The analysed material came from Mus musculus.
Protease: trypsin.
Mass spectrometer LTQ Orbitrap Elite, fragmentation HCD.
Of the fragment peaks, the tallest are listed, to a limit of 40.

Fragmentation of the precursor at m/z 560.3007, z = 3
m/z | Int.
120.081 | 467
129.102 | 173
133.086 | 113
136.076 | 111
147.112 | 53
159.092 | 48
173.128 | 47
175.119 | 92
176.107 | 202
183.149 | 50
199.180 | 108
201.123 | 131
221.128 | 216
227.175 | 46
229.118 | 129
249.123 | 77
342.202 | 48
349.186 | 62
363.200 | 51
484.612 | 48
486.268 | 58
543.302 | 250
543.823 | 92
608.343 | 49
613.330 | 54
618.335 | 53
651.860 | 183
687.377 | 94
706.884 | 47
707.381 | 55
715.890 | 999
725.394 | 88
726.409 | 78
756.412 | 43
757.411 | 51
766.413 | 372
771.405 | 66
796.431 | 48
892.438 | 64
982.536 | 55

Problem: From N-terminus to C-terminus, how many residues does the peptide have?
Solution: It contains 15 residues.

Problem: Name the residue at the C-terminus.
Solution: R (arginine).

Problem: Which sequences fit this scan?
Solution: FTGASESLINQISRR
Estimated probability: 0.99

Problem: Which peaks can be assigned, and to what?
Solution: y1+ 175.12, y9++ 543.82, y10++ 608.34, y11++ 651.86, y12++ 687.38, y13++ 715.89, y14++ 766.41, b2+ 249.12, y6-NH3+ 756.41, y13-H2O++ 706.88, y13-NH3++ 707.38, y14-H2O++ 757.41, a2+ 221.13, int(SL-CO) 173.13, int(LI-CO) 199.18, int(SL) 201.12, int(LI) 227.18, imm F 120.08

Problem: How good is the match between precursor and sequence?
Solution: +0.3 ppm, based on a calculated m/z of 560.3006.